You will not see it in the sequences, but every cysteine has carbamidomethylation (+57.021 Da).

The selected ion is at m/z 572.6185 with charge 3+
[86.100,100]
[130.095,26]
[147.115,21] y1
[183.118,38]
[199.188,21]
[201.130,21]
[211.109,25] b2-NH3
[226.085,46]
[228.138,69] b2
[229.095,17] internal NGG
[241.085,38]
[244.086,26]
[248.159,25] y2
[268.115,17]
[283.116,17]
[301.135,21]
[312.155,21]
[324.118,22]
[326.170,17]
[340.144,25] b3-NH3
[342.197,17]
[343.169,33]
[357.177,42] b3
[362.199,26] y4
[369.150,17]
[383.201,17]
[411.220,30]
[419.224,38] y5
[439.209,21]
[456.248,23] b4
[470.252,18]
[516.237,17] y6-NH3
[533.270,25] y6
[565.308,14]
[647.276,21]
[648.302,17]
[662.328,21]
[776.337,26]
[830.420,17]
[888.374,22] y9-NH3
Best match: LNEVILEEENNGGGTK (0.99)
PTMs: none; Calculated mass: 1714.8374 Da; Mass error: -2.1 ppm; Intensity explained: 35%; Bonds covered: 8 of 15; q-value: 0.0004; Neutral mass: 1714.834 Da; Residues the ladder does not order: L1-N2, I5-N10

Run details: The sample: organism: Helicobacter pylori. Enzyme used for proteolysis: trypsin.